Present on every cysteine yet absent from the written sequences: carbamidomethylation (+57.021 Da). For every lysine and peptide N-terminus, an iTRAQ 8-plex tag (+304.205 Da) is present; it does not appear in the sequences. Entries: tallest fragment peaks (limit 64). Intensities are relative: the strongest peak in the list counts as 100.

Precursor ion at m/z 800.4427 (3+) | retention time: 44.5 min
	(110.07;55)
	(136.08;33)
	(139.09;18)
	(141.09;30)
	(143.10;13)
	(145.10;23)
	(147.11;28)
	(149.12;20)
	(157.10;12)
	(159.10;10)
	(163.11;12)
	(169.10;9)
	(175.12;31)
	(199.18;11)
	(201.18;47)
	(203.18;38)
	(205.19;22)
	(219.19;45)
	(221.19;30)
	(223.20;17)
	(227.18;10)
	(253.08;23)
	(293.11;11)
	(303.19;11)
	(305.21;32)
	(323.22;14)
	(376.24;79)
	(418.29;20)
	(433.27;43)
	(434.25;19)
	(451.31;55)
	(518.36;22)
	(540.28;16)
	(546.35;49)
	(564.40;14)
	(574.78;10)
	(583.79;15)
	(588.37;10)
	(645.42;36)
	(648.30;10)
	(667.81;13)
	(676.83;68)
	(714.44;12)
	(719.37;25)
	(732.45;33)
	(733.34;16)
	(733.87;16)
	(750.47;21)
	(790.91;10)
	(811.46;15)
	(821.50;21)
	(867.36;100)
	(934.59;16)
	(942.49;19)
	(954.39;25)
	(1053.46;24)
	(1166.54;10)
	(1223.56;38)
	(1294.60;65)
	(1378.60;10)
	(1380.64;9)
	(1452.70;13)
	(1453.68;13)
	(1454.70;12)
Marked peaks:
- y1 +K, 451.31
- y2 +L, 564.40
- y4 +GE, 750.47
- y5 +A, 821.50
- y6 +L, 934.59
- b1 +E, 434.25
- b4 +ITY, 811.46
- b5 +M, 942.49
- b6^2 +H, 540.28
- b7^2 +S, 583.79
- b9^2 +EG, 676.83
- y4-18, 732.45
- b7-18^2, 574.78
- b9-18^2, 667.81
- immonium H, 110.07
- immonium Y, 136.08
Best candidate: EITYMHSEGILAGELK
P(correct): 0.99
Mods: only the fixed ones
Formula: C93[13C]14H175N25[15N]2O32S
Monoisotopic mass: 2398.3028 Da
Precursor error: +1.5 ppm
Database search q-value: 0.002
Taxon: Penaeus vannamei
Neutral mass: 2398.306 Da
Stretches of unproven order: I2-Y4, E8-G9, G13-E14

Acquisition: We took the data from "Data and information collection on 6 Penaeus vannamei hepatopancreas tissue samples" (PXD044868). The sample under study is from Penaeus vannamei. Sample details: material: hepatopancreas; treatment: white spot syndrome virus infection; time: 12 h post infection. Proteolysis: trypsin. The peptides were measured on Q Exactive HF.